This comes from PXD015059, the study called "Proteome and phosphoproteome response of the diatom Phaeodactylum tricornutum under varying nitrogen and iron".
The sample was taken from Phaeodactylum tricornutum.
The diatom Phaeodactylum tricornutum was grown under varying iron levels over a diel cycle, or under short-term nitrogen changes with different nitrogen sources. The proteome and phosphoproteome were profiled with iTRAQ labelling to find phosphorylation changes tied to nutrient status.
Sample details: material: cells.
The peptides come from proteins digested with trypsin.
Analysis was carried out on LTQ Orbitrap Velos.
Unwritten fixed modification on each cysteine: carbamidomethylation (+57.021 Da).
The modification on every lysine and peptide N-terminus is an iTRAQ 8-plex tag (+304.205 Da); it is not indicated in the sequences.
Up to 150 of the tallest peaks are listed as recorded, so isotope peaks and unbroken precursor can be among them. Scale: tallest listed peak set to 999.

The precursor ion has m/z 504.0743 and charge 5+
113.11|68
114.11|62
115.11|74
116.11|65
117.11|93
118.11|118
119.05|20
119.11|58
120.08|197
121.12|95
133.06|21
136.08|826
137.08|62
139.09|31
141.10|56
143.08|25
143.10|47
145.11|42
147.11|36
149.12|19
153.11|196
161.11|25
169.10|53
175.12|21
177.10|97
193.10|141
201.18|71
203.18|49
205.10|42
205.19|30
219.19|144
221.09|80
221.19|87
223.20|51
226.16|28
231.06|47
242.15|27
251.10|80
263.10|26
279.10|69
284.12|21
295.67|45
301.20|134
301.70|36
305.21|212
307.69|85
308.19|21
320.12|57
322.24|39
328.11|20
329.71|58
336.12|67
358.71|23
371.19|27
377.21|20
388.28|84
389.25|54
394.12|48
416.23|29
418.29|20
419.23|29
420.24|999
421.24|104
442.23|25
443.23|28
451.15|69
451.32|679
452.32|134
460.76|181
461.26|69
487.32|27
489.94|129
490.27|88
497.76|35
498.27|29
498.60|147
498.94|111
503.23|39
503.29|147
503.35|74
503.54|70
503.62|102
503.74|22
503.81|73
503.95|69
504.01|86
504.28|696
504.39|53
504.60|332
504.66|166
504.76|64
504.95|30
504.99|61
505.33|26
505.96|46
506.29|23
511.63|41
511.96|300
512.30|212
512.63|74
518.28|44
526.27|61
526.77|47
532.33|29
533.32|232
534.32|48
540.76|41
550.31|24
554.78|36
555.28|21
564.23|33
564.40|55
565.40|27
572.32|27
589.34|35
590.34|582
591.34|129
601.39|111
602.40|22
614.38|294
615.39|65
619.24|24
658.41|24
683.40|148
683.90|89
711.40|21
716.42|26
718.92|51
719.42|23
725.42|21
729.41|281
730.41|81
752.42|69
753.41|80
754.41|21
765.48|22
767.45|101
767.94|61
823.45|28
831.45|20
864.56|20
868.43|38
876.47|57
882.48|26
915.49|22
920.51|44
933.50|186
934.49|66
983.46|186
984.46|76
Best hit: DIGYDDPAKGFDYK (99%)
Calculated monoisotopic mass: 2515.3363 Da; Precursor mass error: -0.5 ppm; Bonds covered: 13 of 13; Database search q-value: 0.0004; Residues whose order the peaks leave open: none
Identified fragments: 113.11 reporter ion, 114.11 reporter ion, 115.11 reporter ion, 116.11 reporter ion, 117.11 reporter ion, 118.11 reporter ion, 119.11 reporter ion, 121.12 reporter ion, 136.08 imm(Y), 137.08 imm(Y) isotope, 141.10 int. PA-CO, 169.10 int. PA, 177.10 int. GF-CO, 193.10 int. GY-CO, 205.10 int. GF, 221.09 int. GY, 226.16 y1(2+), 231.06 int. DD, 251.10 int. YD-CO, 263.10 int. FD, 279.10 int. YD, 284.12 int. DPA, 305.21 tag ion, 307.69 y2(2+), 308.19 y2(2+) isotope, 320.12 int. GFD, 328.11 int. DDP, 336.12 int. GYD, 394.12 int. YDD, 420.24 b1, 421.24 b1 isotope, 451.15 int. GYDD, 451.32 y1, 452.32 y1 isotope, 511.96 y8(3+), 512.30 y8(3+) isotope, 512.63 y8(3+) 2nd isotope, 533.32 b2, 534.32 b2 isotope, 550.31 y9(3+), 572.32 b3-H2O, 590.34 b3, 591.34 b3 isotope, 601.39 int. PAK, 602.40 int. PAK isotope, 614.38 y2, 615.39 y2 isotope, 658.41 int. PAKG, 683.40 y6(2+), 683.90 y6(2+) isotope, 711.40 y3-H2O, 716.42 int. DPAK, 718.92 y7(2+), 719.42 y7(2+) isotope, 729.41 y3, 730.41 y3 isotope, 752.42 int. KGFD, 753.41 b4, 754.41 b4 isotope, 767.45 y8(2+), 767.94 y8(2+) isotope, 868.43 b5, 876.47 y4, 882.48 y10(2+), 915.49 y5-H2O, 920.51 int. PAKGFD, 933.50 y5, 934.49 y5 isotope, 983.46 b6, 984.46 b6 isotope